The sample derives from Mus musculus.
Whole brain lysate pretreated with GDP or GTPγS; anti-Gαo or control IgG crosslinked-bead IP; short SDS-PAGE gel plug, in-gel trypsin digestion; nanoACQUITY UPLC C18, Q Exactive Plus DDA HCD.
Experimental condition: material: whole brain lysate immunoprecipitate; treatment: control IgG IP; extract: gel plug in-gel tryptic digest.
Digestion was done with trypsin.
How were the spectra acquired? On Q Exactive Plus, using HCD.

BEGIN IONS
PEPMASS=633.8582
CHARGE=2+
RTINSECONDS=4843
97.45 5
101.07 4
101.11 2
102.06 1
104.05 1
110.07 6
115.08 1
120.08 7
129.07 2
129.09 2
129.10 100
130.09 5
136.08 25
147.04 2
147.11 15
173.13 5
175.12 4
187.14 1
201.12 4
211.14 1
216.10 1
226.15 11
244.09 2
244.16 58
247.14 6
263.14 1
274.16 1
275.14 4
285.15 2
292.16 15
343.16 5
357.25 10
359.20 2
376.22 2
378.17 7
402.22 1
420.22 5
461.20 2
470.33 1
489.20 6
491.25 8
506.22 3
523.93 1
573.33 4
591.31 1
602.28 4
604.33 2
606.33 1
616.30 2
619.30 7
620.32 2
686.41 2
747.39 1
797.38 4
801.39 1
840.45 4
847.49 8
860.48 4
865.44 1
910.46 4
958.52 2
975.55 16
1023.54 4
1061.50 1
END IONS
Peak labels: Q immonium at 101.07, K immonium at 101.11, y1-H2O at 129.10, y1-NH3 at 130.09, Y immonium at 136.08, y1 at 147.11, LP internal at 211.14, QD-CO internal at 216.10, y2-H2O at 226.15, QD internal at 244.09, y2 at 244.16, VY internal at 263.14, b2-H2O at 274.16, b2-NH3 at 275.14, b2 at 292.16, QDV internal at 343.16, y3 at 357.25, VYL internal at 376.22, DVY internal at 378.17, b3-H2O at 402.22, b3 at 420.22, y4 at 470.33, DVYL internal at 491.25, QDVY internal at 506.22, b5-H2O at 616.30, b6 at 797.38, y7 at 847.49, b7 at 910.46, y8-NH3 at 958.52, y8 at 975.55, b8 at 1023.54
Likeliest peptide: YKQDVYLLPK - 99%
Modifications: none | Molecular formula: C61H95N13O16 | Calculated mass: 1265.7020 Da | Intensity explained: 77% | Residues whose order the peaks leave open: Y1-K2, D4-Y6